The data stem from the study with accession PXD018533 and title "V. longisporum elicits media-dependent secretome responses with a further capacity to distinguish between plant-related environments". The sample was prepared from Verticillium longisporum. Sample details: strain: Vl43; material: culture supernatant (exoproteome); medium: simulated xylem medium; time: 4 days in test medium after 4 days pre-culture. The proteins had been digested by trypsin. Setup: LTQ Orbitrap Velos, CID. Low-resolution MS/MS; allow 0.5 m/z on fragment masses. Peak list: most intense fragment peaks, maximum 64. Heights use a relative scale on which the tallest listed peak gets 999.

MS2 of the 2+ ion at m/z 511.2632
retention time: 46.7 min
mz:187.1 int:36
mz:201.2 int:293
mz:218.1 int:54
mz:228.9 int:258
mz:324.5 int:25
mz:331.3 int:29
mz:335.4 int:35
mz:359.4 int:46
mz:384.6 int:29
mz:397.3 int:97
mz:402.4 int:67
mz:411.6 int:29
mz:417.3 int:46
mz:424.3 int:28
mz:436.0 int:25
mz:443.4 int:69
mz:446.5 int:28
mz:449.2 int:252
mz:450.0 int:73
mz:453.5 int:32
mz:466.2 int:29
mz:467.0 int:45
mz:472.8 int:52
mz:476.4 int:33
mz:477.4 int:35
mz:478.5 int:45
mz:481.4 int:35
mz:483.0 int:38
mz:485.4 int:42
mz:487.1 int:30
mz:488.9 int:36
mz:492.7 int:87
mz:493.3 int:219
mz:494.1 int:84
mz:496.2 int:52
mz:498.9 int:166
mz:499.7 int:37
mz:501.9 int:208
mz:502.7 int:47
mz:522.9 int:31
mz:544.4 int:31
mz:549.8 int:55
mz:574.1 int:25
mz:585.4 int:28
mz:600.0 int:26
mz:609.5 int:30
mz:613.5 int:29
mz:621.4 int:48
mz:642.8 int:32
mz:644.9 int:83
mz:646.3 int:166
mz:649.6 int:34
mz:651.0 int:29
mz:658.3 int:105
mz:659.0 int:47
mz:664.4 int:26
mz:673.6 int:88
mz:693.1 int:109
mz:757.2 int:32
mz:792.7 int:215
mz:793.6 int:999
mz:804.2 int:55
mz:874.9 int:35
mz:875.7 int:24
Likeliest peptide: DIFQ(deam)DIAAK [0.95]
Elemental formula: C46H72N10O16 | Error: -0.9 ppm | Matched intensity: 36% | Bond coverage: 3 of 8 | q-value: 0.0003
Assigned peaks: 201.2 (a2 or y2-NH3); 218.1 (y2); 228.9 (b2); 397.3 (y7++); 646.3 (y6); 793.6 (y7)